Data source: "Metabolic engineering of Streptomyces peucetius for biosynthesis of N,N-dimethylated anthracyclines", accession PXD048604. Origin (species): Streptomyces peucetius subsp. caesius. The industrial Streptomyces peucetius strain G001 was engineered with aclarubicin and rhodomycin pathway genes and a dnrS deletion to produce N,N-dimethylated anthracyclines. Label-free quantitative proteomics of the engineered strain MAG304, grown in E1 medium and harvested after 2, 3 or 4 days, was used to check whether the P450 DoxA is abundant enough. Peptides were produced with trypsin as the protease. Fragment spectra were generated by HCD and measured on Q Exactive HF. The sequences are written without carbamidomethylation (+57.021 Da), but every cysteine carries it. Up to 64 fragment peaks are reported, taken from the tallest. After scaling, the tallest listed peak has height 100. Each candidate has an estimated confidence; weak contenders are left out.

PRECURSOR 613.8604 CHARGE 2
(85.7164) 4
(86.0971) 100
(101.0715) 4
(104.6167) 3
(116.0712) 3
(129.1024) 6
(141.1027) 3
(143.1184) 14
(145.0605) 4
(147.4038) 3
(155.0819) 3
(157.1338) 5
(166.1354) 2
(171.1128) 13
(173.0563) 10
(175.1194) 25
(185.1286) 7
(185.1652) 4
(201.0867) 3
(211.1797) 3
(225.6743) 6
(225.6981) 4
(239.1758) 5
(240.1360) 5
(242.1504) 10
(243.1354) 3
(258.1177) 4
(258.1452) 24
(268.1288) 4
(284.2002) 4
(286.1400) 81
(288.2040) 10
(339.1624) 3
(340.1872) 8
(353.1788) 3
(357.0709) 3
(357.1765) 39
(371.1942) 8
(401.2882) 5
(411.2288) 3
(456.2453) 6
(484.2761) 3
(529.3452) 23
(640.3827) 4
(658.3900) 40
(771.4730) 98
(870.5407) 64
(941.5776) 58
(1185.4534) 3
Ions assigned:
ion	m/z
y1	175.12
y2	288.20
y3	401.29
y4	529.35
y5	658.39
y6	771.47
y7	870.54
y8	941.58
b2	173.06
b3	286.14
b4	357.18
b5	456.25
y5-H2O	640.38
b3-H2O	268.13
b4-H2O	339.16
a2	145.06
a3	258.15
int(GL-CO)	143.12
int(LA-CO)	157.13
int(GL)	171.11
int(LA)	185.13
int(QI)	242.15
int(LE)	243.14
int(LEQ)	371.19
int(LEQI)	484.28
L/I immonium	86.10
Q immonium	101.07
Peptide: DGLAVLEQILR - very high, 99%
Modifications: none
Formula: C54H95N15O17
Calculated monoisotopic mass: 1225.7030 Da
Precursor mass error: +2.6 ppm
Bonds covered: 9 of 10
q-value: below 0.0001
Measured neutral mass: 1225.706 Da
Order taken from the database: D1-G2